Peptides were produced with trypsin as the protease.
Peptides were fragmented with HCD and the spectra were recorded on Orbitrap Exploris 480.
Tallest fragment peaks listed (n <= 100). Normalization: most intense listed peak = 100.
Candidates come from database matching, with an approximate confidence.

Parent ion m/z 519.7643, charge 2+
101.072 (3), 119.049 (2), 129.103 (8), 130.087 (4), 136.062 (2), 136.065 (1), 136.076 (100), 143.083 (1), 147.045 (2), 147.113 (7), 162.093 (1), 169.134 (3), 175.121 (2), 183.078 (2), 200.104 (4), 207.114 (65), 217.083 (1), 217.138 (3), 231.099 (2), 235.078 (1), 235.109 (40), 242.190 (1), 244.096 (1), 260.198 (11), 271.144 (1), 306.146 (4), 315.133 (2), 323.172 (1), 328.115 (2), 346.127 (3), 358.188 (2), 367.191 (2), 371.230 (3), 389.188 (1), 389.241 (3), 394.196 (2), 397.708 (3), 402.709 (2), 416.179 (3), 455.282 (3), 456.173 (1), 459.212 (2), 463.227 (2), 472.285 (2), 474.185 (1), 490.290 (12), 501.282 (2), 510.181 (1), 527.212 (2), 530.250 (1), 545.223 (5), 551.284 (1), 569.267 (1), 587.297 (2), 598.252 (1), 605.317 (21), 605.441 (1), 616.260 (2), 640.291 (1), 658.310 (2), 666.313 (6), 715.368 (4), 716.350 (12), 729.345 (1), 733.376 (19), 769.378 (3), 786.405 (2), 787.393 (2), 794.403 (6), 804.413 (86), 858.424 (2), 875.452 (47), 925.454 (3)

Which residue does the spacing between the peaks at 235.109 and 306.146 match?
The gap amounts to 71.037; the matching residue is alanine (A) at residue mass 71.037.

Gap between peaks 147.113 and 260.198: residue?
Measured gap 113.085 versus residue mass 113.084: a match to leucine or isoleucine (L/I).

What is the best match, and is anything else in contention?
1. YAAQDTELK, almost certain

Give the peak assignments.
147.113,y1
260.198,y2
389.241,y3
490.290,y4
605.317,y5
733.376,y6
367.191,y6^2
804.413,y7
402.709,y7^2
875.452,y8
235.109,b2
306.146,b3
129.103,y1-H2O
130.087,y1-NH3
242.190,y2-H2O
371.230,y3-H2O
715.368,y6-H2O
716.350,y6-NH3
358.188,y6-H2O^2
786.405,y7-H2O
787.393,y7-NH3
394.196,y7-NH3^2
858.424,y8-NH3
207.114,a2
143.083,AA internal
200.104,AQ internal
217.083,DT internal
231.099,TE internal
244.096,QD internal
315.133,AQD internal
328.115,DTE-H2O internal
346.127,DTE internal
416.179,AQDT internal
459.212,DTEL internal
474.185,QDTE internal
101.072,imm Q
136.076,imm Y
Probable co-eluting peptide: LMKDAGFEK/2 at m/z 519.77, with y5 551.284, y6 666.313, y7 794.403, y8 925.454